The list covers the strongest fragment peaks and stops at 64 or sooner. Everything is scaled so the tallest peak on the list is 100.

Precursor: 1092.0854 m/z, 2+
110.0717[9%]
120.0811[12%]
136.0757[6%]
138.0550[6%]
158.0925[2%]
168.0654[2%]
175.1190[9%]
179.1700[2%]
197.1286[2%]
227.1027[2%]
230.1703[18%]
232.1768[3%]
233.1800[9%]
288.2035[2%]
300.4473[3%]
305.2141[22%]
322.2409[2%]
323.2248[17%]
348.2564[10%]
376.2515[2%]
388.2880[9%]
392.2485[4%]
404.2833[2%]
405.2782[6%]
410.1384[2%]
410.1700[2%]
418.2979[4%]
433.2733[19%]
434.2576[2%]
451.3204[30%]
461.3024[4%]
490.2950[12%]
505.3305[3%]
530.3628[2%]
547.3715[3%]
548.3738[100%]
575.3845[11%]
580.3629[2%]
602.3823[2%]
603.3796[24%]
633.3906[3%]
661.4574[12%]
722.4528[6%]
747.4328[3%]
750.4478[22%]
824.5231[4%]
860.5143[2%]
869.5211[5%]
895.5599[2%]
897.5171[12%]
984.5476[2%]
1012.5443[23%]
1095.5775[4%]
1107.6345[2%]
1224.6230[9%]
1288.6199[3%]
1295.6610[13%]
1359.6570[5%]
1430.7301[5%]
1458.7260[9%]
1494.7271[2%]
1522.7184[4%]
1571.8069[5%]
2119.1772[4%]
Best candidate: [TMTpro]-QGLFFDM[Oxidation]EAYLPK[TMTpro] (confident)
Chemical formula: C90[13C]14H157N17[15N]4O27S
Calculated monoisotopic mass: 2182.1630 Da
Precursor error: -3.1 ppm
Matched intensity: 72%
Protein: Transmembrane protein 120A (TMEM120A, Q9BXJ8)
Annotated peaks:
548.3738  y2
451.3204  y1
603.3796  b3
1012.5443  b6
305.2141  tag ion
750.4478  b4
433.2733  b1
1295.6610  b9-CH4SO
661.4574  y3
490.2950  b2
120.0811  imm F
897.5171  b5
575.3845  a3
1458.7260  b10-CH4SO
1224.6230  b8-CH4SO
405.2782  a1
136.0757  imm Y
722.4528  a4
1571.8069  b11-CH4SO
869.5211  a5
1359.6570  b9
1095.5775  b7-CH4SO
1522.7184  b10
824.5231  y4
1288.6199  b8
895.5599  y5
410.1700  int FFD
1107.6345  y7-CH4SO
984.5476  a6
410.1384  int FDM[Oxidation]
1494.7271  a10
530.3628  y2-H2O

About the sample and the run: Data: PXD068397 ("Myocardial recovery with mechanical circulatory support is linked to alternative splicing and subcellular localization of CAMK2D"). The sample under study is from Homo sapiens. Cleavage enzyme: trypsin. For these measurements the instrument was Q Exactive HF-X. Fragments with a clear isotope pattern were recalculated as singly charged ions.